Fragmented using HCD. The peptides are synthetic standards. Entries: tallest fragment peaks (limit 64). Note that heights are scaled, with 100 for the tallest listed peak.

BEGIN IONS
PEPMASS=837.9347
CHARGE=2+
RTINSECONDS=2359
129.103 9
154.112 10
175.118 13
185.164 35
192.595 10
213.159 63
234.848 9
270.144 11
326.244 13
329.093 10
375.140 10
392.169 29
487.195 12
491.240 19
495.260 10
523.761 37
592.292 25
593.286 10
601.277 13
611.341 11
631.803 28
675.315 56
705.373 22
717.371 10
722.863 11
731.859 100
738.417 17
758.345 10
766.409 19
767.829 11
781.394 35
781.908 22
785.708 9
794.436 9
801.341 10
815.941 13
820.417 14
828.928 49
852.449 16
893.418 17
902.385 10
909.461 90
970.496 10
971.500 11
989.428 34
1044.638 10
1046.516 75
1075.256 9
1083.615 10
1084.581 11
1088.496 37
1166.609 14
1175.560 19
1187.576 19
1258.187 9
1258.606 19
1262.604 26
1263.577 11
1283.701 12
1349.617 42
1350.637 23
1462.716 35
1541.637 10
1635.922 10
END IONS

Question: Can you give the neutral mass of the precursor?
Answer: The calculation (m/z − 1.00728) × 2 returns 1673.855 Da.

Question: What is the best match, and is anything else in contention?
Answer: IVLSSEHGFLTVGC[Carbamidomethyl]R
Estimated confidence: confident
Next best: none close

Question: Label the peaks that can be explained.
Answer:
mz,ion
175.118,y1
185.164,a2
213.159,b2
326.244,b3
375.140,y3-NH3
392.169,y3
491.240,y4
523.761,y9²⁺
592.292,y5
611.341,b6-H2O
631.803,y11²⁺
675.315,y12²⁺
705.373,y6
722.863,y13-H2O²⁺
731.859,y13²⁺
738.417,a7
766.409,b7
781.394,y14²⁺
828.928,precursor-H2O²⁺
852.449,y7
909.461,y8
970.496,b9
971.500,b9+i
1046.516,y9
1166.609,b11-H2O
1175.560,y10
1262.604,y11
1283.701,b12
1349.617,y12
1462.716,y13